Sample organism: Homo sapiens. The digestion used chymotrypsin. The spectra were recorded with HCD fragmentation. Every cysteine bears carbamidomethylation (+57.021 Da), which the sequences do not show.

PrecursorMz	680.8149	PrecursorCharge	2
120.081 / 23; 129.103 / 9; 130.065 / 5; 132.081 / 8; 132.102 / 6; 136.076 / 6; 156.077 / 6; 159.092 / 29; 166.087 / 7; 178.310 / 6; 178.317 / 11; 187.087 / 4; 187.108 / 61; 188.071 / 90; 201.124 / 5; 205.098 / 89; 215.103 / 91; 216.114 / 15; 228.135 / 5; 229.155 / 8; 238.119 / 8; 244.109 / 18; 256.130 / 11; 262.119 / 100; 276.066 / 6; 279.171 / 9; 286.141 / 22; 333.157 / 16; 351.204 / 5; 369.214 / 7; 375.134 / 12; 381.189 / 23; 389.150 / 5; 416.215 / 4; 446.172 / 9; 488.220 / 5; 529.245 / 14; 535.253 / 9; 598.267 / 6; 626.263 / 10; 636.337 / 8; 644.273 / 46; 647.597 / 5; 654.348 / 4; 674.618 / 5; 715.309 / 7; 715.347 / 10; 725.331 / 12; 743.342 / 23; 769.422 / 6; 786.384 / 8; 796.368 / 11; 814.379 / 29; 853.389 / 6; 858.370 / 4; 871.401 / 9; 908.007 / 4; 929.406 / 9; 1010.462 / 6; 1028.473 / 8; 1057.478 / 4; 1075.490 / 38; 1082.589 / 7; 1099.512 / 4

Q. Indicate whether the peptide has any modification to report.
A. No reportable modification.

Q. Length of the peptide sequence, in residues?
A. 13 residues in total.

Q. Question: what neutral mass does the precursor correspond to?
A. Neutral mass: 1359.615 Da; formula: (m/z − 1.00728) × 2.

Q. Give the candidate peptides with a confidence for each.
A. DVAPGTLCDVAGW
Probability: 99%

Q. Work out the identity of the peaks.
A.
205.10 y1
262.12 y2
333.16 y3
1075.49 y10
215.10 b2
286.14 b3
654.35 b7
814.38 b8
929.41 b9
1028.47 b10
1099.51 b11
187.09 y1-H2O
244.11 y2-H2O
529.25 y5-H2O
1057.48 y10-H2O
636.34 b7-H2O
796.37 b8-H2O
1010.46 b10-H2O
187.11 a2
786.38 a8
228.14 internal VAG
238.12 internal PGT-H2O
256.13 internal PGT
276.07 internal CD
369.21 internal PGTL
375.13 internal CDV
389.15 internal LCD
446.17 internal CDVA
488.22 internal LCDV
644.27 internal PGTLCD
159.09 imm. W

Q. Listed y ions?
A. y1, y2, y3 and y10.

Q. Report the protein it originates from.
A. Complement factor D (CFD, P00746), residues 141 to 153.